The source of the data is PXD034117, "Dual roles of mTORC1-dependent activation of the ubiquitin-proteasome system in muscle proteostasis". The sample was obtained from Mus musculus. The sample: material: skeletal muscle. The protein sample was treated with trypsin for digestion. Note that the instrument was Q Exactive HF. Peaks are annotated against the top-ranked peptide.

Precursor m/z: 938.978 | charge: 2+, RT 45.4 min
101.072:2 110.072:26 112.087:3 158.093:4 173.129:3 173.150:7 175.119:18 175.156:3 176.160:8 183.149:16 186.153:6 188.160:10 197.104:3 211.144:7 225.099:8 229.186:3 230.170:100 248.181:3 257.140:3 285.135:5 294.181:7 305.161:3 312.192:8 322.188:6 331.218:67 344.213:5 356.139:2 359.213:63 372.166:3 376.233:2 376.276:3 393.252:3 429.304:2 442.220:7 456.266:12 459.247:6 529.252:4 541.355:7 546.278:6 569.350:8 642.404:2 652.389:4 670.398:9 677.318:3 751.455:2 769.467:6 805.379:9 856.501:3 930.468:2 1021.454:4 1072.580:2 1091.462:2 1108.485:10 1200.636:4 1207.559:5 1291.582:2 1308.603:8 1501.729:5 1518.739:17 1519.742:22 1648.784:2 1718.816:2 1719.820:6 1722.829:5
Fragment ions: 175.119 = y(1), 322.188 = y(2), 459.247 = y(3), 546.278 = y(4), 677.318 = y(5), 805.379 = y(6), 1021.454 = y(8), 1108.485 = y(9), 1207.559 = y(10), 1308.603 = y(11), 1518.739 = y(13), 359.213 = b(1), 456.266 = b(2), 569.350 = b(3), 670.398 = b(4), 769.467 = b(5), 856.501 = b(6), 1072.580 = b(8), 1200.636 = b(9), 158.093 = y(1)-NH3, 305.161 = y(2)-NH3, 442.220 = y(3)-NH3, 529.252 = y(4)-NH3, 1091.462 = y(9)-NH3, 1291.582 = y(11)-NH3, 652.389 = b(4)-H2O, 751.455 = b(5)-H2O, 331.218 = a(1), 541.355 = a(3), 642.404 = a(4), 930.468 = precursor-NH3++, 183.149 = int(PI-CO), 197.104 = int(SH-CO), 211.144 = int(PI), 225.099 = int(SH), 257.140 = int(HF-CO), 285.135 = int(HF), 294.181 = int(PIT-H2O), 312.192 = int(PIT), 356.139 = int(MSH), 372.166 = int(SHF), 101.072 = imm. Q, 110.072 = imm. H, 112.087 = imm. R-NH3, 230.170 = intact tag, 1519.742 = y(13) iso1
First choice: (tmt)-EPITVSSEQMSHFR
Confidence in the match: secure, 99%
Mods: a TMT 6/10/11-plex tag on the N-terminus; Molecular formula: C78[13C]4H130N21[15N]O26S; Monoisotopic mass: 1875.9352 Da; Species: Mus musculus; Neutral mass: 1875.941 Da; Order not fixed by the main ion series: S7-E8